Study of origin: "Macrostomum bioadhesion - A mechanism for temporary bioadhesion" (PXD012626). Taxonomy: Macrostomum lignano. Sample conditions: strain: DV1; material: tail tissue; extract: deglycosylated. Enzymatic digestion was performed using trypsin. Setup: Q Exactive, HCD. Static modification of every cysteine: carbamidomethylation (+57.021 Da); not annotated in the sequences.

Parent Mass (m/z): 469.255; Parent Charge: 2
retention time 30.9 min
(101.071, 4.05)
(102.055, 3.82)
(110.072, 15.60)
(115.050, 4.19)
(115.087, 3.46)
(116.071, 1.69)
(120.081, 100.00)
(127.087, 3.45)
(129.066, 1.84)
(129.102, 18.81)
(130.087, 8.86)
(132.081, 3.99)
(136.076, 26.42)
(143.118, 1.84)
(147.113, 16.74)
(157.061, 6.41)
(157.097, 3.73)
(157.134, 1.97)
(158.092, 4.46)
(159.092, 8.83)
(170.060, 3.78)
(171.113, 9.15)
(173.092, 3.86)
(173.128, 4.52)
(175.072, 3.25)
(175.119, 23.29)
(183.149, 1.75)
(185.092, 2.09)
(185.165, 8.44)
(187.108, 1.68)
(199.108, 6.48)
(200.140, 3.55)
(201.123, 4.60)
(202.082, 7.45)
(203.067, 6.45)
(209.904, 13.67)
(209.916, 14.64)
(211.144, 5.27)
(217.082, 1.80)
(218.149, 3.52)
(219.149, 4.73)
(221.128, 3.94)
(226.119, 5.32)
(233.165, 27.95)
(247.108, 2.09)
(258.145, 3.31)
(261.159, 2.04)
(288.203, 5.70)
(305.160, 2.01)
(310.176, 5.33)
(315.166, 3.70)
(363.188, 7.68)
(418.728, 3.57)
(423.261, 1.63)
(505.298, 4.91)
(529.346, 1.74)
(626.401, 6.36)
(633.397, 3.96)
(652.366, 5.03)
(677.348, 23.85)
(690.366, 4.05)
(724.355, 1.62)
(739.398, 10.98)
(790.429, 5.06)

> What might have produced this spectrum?
FLSNLSEK
Estimated confidence: very likely, 95%

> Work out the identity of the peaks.
immonium E 102.06; immonium F 120.08; y1-H2O+ 129.10; y1-NH3+ 130.09; y1+ 147.11; a2+ 233.17; y2-H2O+ 258.15; b2+ 261.16; internal LSN 315.17; y3+ 363.19; y6+ 677.35; y7+ 790.43

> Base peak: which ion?
The peak at m/z 120.081 belongs to immonium F, i.e. the immonium ion of phenylalanine.